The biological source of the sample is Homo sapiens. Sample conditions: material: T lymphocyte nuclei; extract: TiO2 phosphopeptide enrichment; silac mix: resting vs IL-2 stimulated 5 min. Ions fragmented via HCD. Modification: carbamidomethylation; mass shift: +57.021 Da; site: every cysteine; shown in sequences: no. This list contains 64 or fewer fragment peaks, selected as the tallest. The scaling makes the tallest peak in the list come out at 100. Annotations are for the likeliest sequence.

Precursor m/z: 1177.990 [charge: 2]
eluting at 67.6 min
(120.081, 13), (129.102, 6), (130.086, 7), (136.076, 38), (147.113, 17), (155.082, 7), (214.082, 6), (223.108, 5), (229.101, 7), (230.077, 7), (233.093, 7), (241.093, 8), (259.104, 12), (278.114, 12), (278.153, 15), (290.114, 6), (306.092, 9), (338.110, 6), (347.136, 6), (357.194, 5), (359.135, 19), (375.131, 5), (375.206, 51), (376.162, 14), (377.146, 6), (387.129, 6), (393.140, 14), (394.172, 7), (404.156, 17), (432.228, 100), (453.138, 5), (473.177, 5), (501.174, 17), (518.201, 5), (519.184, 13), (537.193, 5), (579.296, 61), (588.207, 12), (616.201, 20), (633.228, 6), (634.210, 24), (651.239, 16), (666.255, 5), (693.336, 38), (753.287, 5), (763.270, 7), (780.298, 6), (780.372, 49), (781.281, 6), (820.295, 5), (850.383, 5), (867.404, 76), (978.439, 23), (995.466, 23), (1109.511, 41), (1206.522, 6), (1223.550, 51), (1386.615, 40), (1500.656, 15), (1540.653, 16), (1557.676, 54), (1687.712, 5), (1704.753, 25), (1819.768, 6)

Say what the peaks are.
120.081: Imm-F, 129.102: y1-H2O, 130.086: y1-NH3, 136.076: Imm-Y, 147.113: y1, 155.082: int. GP, 229.101: int. PM, 230.077: int. ND, 241.093: b4-H2O, 259.104: b4, 278.114: int. YN, 278.153: y2, 357.194: y3-H2O, 375.206: y3, 377.146: int. NDF, 393.140: int. YND, 404.156: b5-H2O, 432.228: y4, 518.201: b6-H2O, 519.184: b6-NH3, 579.296: y5, 633.228: b7-H2O, 634.210: b7-NH3, 651.239: b7, 693.336: y6, 780.298: b8-H2O, 780.372: y7, 781.281: b8-NH3, 850.383: y8-NH3, 867.404: y8, 978.439: y9-NH3, 995.466: y9, 1109.511: y10, 1206.522: y11-NH3, 1223.550: y11, 1386.615: y12, 1500.656: y13, 1540.653: y14-NH3, 1557.676: y14, 1687.712: y15-NH3, 1704.753: y15, 1819.768: y16

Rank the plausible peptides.
GGGSYNDFGNYNNQSSNFGPMK, very high, 99%